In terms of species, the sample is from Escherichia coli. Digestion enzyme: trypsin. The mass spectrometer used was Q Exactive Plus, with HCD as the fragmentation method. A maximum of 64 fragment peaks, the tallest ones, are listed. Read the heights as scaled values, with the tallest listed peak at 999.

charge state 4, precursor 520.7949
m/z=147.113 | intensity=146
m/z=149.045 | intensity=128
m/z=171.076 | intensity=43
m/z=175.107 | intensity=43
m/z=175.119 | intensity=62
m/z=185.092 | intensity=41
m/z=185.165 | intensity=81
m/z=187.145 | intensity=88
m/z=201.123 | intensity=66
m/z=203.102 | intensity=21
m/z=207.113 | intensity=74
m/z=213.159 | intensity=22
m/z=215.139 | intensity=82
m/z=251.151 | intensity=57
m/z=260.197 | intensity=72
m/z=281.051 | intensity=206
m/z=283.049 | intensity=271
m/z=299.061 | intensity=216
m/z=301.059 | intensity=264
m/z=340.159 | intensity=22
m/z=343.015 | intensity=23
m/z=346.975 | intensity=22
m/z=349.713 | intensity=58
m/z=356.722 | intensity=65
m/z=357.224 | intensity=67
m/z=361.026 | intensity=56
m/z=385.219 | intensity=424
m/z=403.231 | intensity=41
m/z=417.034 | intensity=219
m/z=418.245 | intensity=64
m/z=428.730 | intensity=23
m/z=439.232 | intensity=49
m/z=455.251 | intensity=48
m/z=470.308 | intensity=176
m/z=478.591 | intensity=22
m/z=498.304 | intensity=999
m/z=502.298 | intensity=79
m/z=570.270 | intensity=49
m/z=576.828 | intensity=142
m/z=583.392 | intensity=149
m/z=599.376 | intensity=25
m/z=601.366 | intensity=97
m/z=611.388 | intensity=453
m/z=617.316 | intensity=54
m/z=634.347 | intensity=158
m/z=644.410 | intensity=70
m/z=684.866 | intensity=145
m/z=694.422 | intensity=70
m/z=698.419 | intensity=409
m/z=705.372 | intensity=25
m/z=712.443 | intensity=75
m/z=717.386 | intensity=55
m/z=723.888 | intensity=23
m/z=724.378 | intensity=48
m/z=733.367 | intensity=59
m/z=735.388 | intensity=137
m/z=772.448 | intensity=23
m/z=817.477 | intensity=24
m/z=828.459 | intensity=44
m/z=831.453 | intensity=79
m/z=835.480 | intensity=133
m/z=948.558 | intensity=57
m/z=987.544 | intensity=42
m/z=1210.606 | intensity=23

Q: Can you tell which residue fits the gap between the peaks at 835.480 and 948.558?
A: Between the peaks lies a gap of 113.078, matching leucine or isoleucine (L/I), for which the residue mass is 113.084.

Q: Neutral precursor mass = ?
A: In daltons, 2079.150, from (m/z − 1.00728) × 4.

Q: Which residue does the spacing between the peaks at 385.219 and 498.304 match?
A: Spacing 113.085 -> leucine or isoleucine (L/I), residue mass 113.084.

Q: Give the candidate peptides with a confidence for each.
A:
1. RVELITTDGFLHPNQVLK (99%)

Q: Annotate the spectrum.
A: y_1+ at 147.113 | int. TT-CO at 175.107 | int. TT-H2O at 185.092 | int. VL-CO at 185.165 | int. IT-CO at 187.145 | int. TT at 203.102 | int. VL at 213.159 | int. IT at 215.139 | int. LH at 251.151 | y_2+ at 260.197 | int. PNQ at 340.159 | y_6++ at 349.713 | b_6++ at 356.722 | a_3+ at 357.224 | b_3+ at 385.219 | y_7++ at 418.245 | int. PNQV at 439.232 | a_4+ at 470.308 | b_4+ at 498.304 | y_10++ at 576.828 | a_5+ at 583.392 | y_5+ at 601.366 | b_5+ at 611.388 | y_11++ at 634.347 | y_12++ at 684.866 | b_6-H2O+ at 694.422 | y_6+ at 698.419 | b_6+ at 712.443 | y_13++ at 735.388 | y_7+ at 835.480 | y_8+ at 948.558